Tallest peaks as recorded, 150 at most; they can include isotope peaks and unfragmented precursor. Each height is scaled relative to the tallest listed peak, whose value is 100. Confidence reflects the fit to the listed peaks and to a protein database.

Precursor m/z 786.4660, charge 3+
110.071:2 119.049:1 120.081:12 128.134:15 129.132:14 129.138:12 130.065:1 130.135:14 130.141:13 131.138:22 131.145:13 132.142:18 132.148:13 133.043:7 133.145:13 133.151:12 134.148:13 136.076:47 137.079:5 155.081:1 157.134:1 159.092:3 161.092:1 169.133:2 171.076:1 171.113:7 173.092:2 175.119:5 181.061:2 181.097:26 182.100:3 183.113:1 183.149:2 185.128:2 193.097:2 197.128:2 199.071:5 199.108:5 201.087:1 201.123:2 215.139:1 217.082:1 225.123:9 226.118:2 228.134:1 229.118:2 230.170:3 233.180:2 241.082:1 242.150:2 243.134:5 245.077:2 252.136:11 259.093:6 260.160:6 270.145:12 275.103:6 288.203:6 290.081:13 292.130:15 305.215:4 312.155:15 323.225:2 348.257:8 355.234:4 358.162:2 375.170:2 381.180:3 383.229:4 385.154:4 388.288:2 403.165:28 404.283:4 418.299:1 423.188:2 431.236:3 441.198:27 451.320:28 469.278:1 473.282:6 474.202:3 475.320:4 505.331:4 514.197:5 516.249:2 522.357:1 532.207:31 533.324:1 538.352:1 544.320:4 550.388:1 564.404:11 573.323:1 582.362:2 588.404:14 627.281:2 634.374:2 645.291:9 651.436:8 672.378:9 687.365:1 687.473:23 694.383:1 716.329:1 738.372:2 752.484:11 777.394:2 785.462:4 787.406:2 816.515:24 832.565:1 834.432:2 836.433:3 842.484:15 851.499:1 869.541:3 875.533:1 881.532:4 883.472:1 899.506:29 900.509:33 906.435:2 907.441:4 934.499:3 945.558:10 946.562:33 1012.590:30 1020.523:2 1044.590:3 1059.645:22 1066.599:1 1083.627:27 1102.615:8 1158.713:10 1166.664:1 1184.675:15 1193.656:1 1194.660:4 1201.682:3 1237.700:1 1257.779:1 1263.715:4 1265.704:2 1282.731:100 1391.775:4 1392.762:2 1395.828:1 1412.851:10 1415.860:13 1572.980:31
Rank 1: [TMTpro]-VAIVEELVVGYETSLK[TMTpro]
Probability: 99%
Alternative assignments: none
Chemical formula: C96[13C]14H183N19[15N]4O32 | Theoretical neutral mass: 2356.3751 Da | Error: +0.5 ppm | Explained intensity: 39% | Bonds covered: 12 of 15 | Measured neutral mass: 2356.376 Da | Order not shown by the fragments: L7-G10
Peak labels:
| m/z | ion |
|---|---|
| 1282.73 | y9-NH3 |
| 136.08 | immonium Y |
| 451.32 | y1 |
| 816.52 | b5 |
| 687.47 | b4 |
| 131.14 | tag reporter |
| 132.14 | tag reporter |
| 128.13 | tag reporter |
| 129.13 | tag reporter |
| 130.14 | tag reporter |
| 588.40 | b3 |
| 133.15 | tag reporter |
| 130.14 | tag reporter |
| 134.15 | tag reporter |
| 132.15 | tag reporter |
| 131.15 | tag reporter |
| 129.14 | tag reporter |
| 133.15 | tag reporter |
| 752.48 | y4 |
| 564.40 | y2 |
| 945.56 | b6 |
| 651.44 | y3 |
| 137.08 | immonium Y M+1 |
| 305.22 | tag ion |
| 881.53 | y5 |
| 475.32 | b2 |
| 404.28 | b1 |
| 1044.59 | y6 |
| 358.16 | VEE internal |

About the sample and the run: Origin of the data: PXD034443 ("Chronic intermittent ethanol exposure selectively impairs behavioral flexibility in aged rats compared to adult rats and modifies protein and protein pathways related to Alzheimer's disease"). The sample is from Rattus norvegicus. Recorded for this sample: material: hippocampus; time: aged (70 weeks old at start); tmt mix: ethanol gavage and water gavage rats; fraction: 6. Proteins were proteolysed with trypsin. Acquisition instrument: Q Exactive HF.